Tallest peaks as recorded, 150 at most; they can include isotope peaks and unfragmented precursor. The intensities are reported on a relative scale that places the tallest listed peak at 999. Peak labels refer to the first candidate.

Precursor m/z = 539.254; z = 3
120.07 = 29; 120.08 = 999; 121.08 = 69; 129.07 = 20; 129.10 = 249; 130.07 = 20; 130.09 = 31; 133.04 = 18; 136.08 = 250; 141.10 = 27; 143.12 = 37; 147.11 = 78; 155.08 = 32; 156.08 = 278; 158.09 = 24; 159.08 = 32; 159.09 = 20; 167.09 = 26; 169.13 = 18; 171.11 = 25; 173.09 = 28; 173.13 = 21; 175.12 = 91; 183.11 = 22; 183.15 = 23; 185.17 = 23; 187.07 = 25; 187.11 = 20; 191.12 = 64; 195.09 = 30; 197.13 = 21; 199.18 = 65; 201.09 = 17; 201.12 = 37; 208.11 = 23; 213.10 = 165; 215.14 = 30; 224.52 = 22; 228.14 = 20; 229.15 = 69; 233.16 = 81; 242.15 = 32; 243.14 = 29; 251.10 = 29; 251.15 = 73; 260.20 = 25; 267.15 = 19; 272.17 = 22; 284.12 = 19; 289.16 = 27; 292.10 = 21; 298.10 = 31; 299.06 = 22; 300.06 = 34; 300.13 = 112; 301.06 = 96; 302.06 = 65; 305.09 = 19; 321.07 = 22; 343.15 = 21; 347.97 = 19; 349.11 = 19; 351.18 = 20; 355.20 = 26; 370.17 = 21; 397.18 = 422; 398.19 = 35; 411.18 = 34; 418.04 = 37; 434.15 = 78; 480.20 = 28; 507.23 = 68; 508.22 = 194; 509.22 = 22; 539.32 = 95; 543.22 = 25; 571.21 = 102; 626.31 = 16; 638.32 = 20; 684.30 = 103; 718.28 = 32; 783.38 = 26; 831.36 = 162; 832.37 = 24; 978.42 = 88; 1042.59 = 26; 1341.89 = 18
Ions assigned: 156.08 [y1], 213.10 [y2], 300.13 [y3], 397.18 [y4], 638.32 [y6], 251.15 [b2], 411.18 [b3], 571.21 [b4], 684.30 [b5], 831.36 [b6], 978.42 [b7], 195.09 [y2-H2O], 507.23 [y5-H2O], 508.22 [y5-NH3], 543.22 [a4], 242.15 [internal IQ], 298.10 [internal HC(cam)], 321.07 [internal C(cam)C(cam)], 370.17 [internal QPSG], 434.15 [internal C(cam)C(cam)L], 120.08 [imm F], 133.04 [imm C(cam)], 121.08 [imm F isotope], 398.19 [y4 isotope], 509.22 [y5-NH3 isotope], 832.37 [b6 isotope]
Assignment: IHC(cam)C(cam)LFFIQPSGH (99%)
Modified residues: carbamidomethylation on C3 and carbamidomethylation on C4; Formula: C73H106N20O18S2; Monoisotopic mass: 1614.7435 Da; Matched intensity: 57%; Taxon: Sordaria macrospora; Termini: one end was not made by the enzyme

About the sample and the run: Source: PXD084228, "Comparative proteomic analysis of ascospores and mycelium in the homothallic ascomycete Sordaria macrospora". Derived from Sordaria macrospora. Experimental condition: genotype: wild type; medium: SWG medium. The protease used was trypsin. Instrument = Q Exactive HF; fragmentation = HCD.